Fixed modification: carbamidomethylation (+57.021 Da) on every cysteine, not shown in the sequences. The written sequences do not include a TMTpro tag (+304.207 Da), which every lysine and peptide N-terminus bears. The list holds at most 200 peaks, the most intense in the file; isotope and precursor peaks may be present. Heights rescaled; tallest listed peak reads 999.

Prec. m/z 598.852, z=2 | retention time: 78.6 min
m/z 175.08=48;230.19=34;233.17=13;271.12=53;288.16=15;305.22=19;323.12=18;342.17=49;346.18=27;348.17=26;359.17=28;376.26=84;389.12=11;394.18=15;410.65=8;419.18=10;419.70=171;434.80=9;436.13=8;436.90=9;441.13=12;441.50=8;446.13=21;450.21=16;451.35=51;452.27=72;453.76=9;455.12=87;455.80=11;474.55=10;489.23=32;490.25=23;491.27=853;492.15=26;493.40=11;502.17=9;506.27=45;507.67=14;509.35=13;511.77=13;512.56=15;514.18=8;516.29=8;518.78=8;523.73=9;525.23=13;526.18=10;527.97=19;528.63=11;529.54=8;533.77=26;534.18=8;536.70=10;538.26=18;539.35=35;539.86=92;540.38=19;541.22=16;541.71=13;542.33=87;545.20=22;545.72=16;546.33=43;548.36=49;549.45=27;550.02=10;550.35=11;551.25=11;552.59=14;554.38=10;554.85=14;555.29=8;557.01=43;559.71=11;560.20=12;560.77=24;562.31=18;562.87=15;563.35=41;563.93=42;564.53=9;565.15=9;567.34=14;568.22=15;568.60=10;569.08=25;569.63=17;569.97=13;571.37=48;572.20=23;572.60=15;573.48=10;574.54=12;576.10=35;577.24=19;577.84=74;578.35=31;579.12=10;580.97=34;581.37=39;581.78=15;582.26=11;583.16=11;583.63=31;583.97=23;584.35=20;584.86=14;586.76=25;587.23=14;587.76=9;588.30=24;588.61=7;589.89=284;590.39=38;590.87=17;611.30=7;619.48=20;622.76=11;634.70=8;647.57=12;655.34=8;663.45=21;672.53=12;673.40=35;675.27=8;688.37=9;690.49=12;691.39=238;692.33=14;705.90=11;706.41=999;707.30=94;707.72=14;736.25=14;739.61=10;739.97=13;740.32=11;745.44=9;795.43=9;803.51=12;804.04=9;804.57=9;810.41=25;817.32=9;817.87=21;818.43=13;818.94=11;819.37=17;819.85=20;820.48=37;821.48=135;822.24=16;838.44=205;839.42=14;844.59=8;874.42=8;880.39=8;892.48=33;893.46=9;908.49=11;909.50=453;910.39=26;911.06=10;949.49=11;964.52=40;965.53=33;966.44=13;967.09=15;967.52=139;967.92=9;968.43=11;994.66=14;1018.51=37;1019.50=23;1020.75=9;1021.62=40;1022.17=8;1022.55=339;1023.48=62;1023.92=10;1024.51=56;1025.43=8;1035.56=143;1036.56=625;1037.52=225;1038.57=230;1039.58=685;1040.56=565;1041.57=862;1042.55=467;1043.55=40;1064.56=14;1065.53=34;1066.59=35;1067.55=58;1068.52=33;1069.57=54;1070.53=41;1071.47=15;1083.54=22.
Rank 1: ADSLFALR (prob. 0.99)
Modifications: only the fixed ones | Chemical formula: C48[13C]7H90N12[15N]2O15 | Share of listed intensity explained: 36% | Bonds covered: 7 of 7 | Order not shown by the fragments: none
Peak identities: y(6) 706.41, b(2) 491.27, b(6) 909.50, b(7) 1022.55, prec-18(2+) 589.89, b(4) 691.39, b(5) 838.44, y(7) 821.48, y(6) isotope 707.30, b(1) 376.26, b(7) isotope 1023.48, y(2)-17 271.12, y(3)-17 342.17, y(1) 175.08, y(4) 506.27, b(5)-18 820.48, b(4)-18 673.40, y(4)-17 489.23, b(3) 578.35, y(3) 359.17, b(6) isotope 910.39, a(1) 348.17, b(2) isotope 492.15, a(5) 810.41, b(4) isotope 692.33, b(5) isotope 839.42

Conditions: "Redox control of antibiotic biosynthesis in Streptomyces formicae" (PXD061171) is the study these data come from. The material is from Streptomyces formicae. The sample: material: whole-cell biomass; medium: SFM agar; time: 5 days growth. Proteins were digested with trypsin. The mass spectrometer used was Orbitrap Eclipse, with CID as the fragmentation method. The fragment scans are low resolution (about ±0.5 m/z).